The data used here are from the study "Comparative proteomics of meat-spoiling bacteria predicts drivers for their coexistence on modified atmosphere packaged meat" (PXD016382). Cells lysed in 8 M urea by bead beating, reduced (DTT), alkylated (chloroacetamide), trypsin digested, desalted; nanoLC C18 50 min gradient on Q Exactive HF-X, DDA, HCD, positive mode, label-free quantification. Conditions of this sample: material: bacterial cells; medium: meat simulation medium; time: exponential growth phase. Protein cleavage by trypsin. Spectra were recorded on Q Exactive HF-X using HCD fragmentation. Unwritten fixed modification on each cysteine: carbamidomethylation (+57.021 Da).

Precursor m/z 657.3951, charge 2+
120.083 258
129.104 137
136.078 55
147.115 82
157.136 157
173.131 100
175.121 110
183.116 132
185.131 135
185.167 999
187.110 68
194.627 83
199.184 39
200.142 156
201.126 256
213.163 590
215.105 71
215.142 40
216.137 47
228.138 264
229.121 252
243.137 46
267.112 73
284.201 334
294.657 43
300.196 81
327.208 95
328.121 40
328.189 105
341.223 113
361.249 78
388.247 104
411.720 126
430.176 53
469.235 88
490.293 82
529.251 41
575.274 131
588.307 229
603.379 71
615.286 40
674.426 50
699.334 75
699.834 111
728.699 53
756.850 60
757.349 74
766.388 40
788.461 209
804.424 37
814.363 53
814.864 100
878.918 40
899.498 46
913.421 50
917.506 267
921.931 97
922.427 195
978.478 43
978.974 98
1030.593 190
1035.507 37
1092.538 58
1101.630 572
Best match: VIALENALETIK (99%)
Share of listed intensity explained: 47% | Bond coverage: 8 of 11 | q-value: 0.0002 | Neutral mass: 1312.776 Da
Fragment matches: 147.115 y1, 361.249 y3, 490.293 y4, 603.379 y5, 788.461 y7, 917.506 y8, 1030.593 y9, 1101.630 y10, 213.163 b2, 284.201 b3, 129.104 y1-H2O, 899.498 y8-H2O, 185.167 a2, 157.136 int. IA-CO, 185.131 int. IA, 215.142 int. TI, 243.137 int. LE